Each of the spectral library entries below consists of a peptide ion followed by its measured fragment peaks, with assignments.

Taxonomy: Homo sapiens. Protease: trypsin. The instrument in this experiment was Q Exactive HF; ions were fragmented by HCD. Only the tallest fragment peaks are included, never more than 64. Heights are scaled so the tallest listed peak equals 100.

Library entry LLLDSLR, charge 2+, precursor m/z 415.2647
Peak: 70.066 / 17
Peak: 72.082 / 18
Peak: 73.048 / 7
Peak: 74.061 / 4
Peak: 84.045 / 3
Peak: 84.082 / 6
Peak: 86.097 / 100 imm L/I
Peak: 89.061 / 21
Peak: 91.058 / 5
Peak: 101.072 / 2
Peak: 102.056 / 2
Peak: 104.071 / 2
Peak: 110.072 / 4
Peak: 112.089 / 1 imm R-NH3
Peak: 120.082 / 15
Peak: 129.103 / 6
Peak: 130.087 / 2
Peak: 132.103 / 3
Peak: 133.086 / 15
Peak: 136.077 / 6
Peak: 143.119 / 5
Peak: 144.081 / 2
Peak: 147.114 / 4
Peak: 157.135 / 3
Peak: 158.093 / 3 y1-NH3
Peak: 166.087 / 4
Peak: 169.134 / 2
Peak: 170.062 / 2
Peak: 173.129 / 2 int SL-CO
Peak: 175.120 / 13 y1
Peak: 177.115 / 4
Peak: 183.114 / 2 int SL-H2O
Peak: 183.150 / 2
Peak: 185.128 / 2
Peak: 185.164 / 1
Peak: 199.181 / 30 a2
Peak: 200.145 / 2
Peak: 201.125 / 4 int SL
Peak: 219.177 / 7
Peak: 227.176 / 8 b2
Peak: 229.116 / 1
Peak: 258.146 / 7
Peak: 271.181 / 2 y2-NH3
Peak: 288.203 / 2 y2
Peak: 301.497 / 2
Peak: 316.155 / 1
Peak: 326.969 / 2
Peak: 334.187 / 3
Peak: 344.978 / 12
Peak: 350.207 / 2 y6-NH3^2
Peak: 359.237 / 2
Peak: 375.237 / 13 y3
Peak: 376.232 / 2
Peak: 397.208 / 3
Peak: 404.224 / 2
Peak: 472.325 / 2
Peak: 490.264 / 10 y4
Peak: 543.366 / 6
Peak: 544.363 / 2
Peak: 602.370 / 1
Peak: 603.350 / 31 y5
Peak: 613.341 / 4
Peak: 716.443 / 5 y6
Peak: 717.431 / 2
Estimated confidence: 98%

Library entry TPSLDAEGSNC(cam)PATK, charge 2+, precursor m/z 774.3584
Peak: 127.087 / 27
Peak: 129.103 / 16 y1-H2O
Peak: 143.082 / 17
Peak: 147.114 / 13 y1
Peak: 155.082 / 21
Peak: 171.077 / 23
Peak: 171.113 / 30 a2
Peak: 175.120 / 22
Peak: 199.108 / 36 b2
Peak: 226.119 / 14
Peak: 242.114 / 14
Peak: 248.161 / 14 y2
Peak: 268.131 / 30 b3-H2O
Peak: 286.142 / 21 b3
Peak: 329.110 / 15
Peak: 357.140 / 18
Peak: 384.186 / 12
Peak: 386.131 / 24
Peak: 413.205 / 18 int PSLD
Peak: 416.253 / 44 y4
Peak: 514.247 / 20 b5
Peak: 533.246 / 16
Peak: 544.286 / 48
Peak: 552.247 / 15
Peak: 560.279 / 33
Peak: 600.298 / 46
Peak: 602.295 / 63
Peak: 632.297 / 100
Peak: 660.804 / 12
Peak: 692.359 / 18
Peak: 723.835 / 23 y14^2
Peak: 724.318 / 15
Peak: 743.360 / 14
Peak: 748.369 / 23
Peak: 756.369 / 14
Peak: 764.372 / 19
Peak: 765.365 / 26 prec-H2O^2
Peak: 766.345 / 30
Peak: 777.360 / 11 y7
Peak: 804.910 / 46
Peak: 834.381 / 48 y8
Peak: 849.425 / 25
Peak: 865.423 / 17
Peak: 898.427 / 14
Peak: 915.436 / 13
Peak: 925.469 / 24
Peak: 963.430 / 33 y9
Peak: 995.482 / 21
Peak: 1034.459 / 31 y10
Peak: 1035.495 / 26
Peak: 1052.504 / 19
Peak: 1053.478 / 16
Peak: 1076.570 / 29
Peak: 1077.597 / 16
Peak: 1092.540 / 17
Peak: 1102.519 / 19
Peak: 1106.525 / 28
Peak: 1149.497 / 49 y11
Peak: 1166.533 / 31
Peak: 1203.585 / 19
Peak: 1260.604 / 16
Peak: 1262.588 / 16 y12
Peak: 1263.570 / 13
Peak: 1349.615 / 20 y13
Estimated confidence: 99%